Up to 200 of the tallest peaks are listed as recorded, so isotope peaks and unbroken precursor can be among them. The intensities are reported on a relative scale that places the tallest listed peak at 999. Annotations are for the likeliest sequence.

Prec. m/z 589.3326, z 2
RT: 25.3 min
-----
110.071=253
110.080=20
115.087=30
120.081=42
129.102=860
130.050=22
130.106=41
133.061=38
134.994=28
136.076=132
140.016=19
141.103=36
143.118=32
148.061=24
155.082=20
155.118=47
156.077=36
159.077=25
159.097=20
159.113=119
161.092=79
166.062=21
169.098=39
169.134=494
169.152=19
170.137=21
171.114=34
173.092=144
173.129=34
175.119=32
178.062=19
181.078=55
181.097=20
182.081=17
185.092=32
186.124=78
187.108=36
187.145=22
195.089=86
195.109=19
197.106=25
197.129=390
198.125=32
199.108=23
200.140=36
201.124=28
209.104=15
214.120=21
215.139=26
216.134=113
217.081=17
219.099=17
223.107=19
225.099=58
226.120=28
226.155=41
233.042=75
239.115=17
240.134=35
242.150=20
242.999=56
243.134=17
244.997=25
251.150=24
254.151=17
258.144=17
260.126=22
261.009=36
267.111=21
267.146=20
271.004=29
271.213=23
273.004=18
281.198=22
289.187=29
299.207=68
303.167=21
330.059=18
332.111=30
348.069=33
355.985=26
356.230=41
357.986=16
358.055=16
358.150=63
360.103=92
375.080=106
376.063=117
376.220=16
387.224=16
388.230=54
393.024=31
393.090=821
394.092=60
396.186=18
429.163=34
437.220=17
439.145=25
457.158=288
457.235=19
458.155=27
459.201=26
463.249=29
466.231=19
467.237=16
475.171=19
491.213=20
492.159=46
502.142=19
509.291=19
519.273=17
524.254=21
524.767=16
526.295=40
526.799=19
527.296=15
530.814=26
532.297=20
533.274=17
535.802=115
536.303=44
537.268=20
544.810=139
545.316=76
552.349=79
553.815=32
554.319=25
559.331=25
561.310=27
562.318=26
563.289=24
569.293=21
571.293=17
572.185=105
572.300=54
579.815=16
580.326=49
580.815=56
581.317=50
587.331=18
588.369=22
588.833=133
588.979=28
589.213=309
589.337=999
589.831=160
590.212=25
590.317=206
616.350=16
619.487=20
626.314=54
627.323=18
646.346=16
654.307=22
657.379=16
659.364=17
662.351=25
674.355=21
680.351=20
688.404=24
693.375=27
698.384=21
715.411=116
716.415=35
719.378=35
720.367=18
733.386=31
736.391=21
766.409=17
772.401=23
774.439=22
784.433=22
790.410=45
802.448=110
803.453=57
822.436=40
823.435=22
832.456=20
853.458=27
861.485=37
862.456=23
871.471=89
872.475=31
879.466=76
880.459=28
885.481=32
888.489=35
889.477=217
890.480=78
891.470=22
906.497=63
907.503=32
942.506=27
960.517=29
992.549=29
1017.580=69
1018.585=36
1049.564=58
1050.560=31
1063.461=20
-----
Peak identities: 161.092 = y2 +AA | 289.187 = y3 +K | 376.220 = y4 +S | 463.249 = y5 +S | 626.314 = y6 +Y | 822.436 = y8 +PV | 879.466 = y9 +G | 992.549 = y10 +I | 1049.564 = y11 +G | 186.124 = b2 +KG | 299.207 = b3 +I | 356.230 = b4 +G | 552.349 = b6 +PV | 715.411 = b7 +Y | 802.448 = b8 +S | 889.477 = b9 +S | 1017.580 = b10 +K | 509.291 = b10 2+ | 544.810 = b11 2+ +A | 169.098 = b2-NH3 | 281.198 = b3-H2O | 698.384 = b7-NH3 | 784.433 = b8-H2O | 871.471 = b9-H2O | 535.802 = b11-H2O 2+ | 271.213 = a3 | 861.485 = a9 | 580.326 = precursor-H2O 2+ | 580.815 = precursor-NH3 2+ | 589.337 = precursor 2+ | 254.151 = int(GPV) | 303.167 = int(SSK) | 466.231 = int(YSSK) | 662.351 = int(PVYSSK) | 136.076 = imm(Y) | 536.303 = b11-H2O 2+ isotope | 545.316 = b11 2+ isotope | 581.317 = precursor-NH3 2+ isotope | 716.415 = b7 isotope | 803.453 = b8 isotope | 823.435 = y8 isotope | 872.475 = b9-H2O isotope | 890.480 = b9 isotope | 1018.585 = b10 isotope | 1050.560 = y11 isotope
Top hit: KGIGPVYSSKAA
Posterior probability: 99%
Alternative assignments: nothing close
Modified residues: none
Molecular formula: C53H88N14O16
Intensity explained: 29%
Bonds covered: 10 of 11
From protein: Adenylosuccinate synthetase isozyme 2 (ADSS2, P30520)
Residues: 164-175
Organism: Homo sapiens
Measured neutral mass: 1176.651 Da
Order taken from the database: P5-V6

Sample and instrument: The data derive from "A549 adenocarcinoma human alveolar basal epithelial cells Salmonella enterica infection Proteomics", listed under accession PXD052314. Species listed for the study: Escherichia coli and Homo sapiens. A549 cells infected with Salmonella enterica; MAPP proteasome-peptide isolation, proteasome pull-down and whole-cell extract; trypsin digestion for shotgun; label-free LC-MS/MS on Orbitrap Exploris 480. Digestion enzyme: none used. These are HCD spectra acquired on Orbitrap Exploris 480.